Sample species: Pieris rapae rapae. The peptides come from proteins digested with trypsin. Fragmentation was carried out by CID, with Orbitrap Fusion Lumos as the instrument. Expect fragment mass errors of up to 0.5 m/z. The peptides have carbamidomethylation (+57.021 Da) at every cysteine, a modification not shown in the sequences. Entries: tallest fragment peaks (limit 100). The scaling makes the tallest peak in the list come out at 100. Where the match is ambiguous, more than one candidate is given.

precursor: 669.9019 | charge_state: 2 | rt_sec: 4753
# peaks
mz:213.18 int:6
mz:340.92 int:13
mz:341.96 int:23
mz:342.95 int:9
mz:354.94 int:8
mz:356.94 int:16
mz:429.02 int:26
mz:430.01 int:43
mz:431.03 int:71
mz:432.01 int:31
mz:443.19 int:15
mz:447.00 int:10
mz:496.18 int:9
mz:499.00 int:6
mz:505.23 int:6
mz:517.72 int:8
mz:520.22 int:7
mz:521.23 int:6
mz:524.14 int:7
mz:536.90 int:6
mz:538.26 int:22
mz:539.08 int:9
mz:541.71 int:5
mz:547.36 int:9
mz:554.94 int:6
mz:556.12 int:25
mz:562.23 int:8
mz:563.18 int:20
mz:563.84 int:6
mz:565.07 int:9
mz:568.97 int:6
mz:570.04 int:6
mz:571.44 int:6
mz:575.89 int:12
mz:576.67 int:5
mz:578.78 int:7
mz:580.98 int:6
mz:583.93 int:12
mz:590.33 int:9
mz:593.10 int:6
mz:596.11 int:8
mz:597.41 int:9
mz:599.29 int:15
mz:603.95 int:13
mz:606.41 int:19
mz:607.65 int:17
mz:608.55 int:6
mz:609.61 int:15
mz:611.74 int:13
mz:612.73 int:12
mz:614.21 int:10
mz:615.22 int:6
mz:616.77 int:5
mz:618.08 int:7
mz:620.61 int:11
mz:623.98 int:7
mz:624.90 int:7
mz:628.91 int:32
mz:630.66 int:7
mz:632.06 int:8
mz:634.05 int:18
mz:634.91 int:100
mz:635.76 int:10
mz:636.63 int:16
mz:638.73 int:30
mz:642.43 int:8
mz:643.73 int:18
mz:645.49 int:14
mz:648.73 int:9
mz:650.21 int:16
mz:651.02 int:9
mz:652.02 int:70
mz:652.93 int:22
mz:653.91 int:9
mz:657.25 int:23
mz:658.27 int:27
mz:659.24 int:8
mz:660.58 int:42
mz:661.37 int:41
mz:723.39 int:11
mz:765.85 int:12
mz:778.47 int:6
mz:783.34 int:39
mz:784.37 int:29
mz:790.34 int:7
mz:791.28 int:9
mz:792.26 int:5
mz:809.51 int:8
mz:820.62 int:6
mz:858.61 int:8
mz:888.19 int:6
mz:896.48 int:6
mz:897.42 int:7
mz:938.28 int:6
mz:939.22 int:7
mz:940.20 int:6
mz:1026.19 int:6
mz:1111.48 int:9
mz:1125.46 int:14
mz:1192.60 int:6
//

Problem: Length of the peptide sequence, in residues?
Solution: Length: 12 residues.

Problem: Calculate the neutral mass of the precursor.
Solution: Evaluating 2 × (m/z − 1.00728) gives 1337.789 Da.

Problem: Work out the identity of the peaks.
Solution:
ion	m/z
b3	341.96
b4	443.19
b5-18	538.26
b5	556.12
y5	599.29
precursor-18(2+)	660.58
y7	783.34
y8	896.48
y10	1111.48
b11	1192.60

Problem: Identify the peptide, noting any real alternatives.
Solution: NINTIIAPELIK
Conf.: 95%